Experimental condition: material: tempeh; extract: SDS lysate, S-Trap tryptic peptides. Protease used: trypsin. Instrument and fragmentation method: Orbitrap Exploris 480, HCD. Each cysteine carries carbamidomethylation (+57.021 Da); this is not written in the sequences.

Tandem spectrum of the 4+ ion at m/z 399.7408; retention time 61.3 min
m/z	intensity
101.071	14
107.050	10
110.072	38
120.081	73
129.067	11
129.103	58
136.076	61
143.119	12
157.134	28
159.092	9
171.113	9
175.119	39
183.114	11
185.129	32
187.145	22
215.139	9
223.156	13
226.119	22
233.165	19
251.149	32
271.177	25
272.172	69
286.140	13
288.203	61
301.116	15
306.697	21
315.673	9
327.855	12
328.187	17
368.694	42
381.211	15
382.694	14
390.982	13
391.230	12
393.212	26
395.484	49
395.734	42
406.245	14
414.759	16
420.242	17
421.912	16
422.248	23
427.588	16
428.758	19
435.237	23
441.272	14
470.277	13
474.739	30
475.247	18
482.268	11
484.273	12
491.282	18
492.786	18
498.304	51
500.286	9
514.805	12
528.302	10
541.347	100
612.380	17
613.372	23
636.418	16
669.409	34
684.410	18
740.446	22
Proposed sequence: KNKPQFLAGAAS(-h2o)LLR (weak)
Measured neutral mass: 1594.934 Da
Labelled peaks:
immonium Q: 101.071
immonium F: 120.081
y1: 175.119
b2-NH3: 226.119
y5 2+: 271.177
y2: 288.203
y6 2+: 306.697
precursor-NH3 4+: 395.484
precursor-NH3 4+ isotope: 395.734
b7-NH3 2+: 420.242
b7 2+: 428.758
b9-NH3 2+: 484.273
b9 2+: 492.786
b10 2+: 528.302
y5: 541.347
y6: 612.380
y7: 669.409
y8: 740.446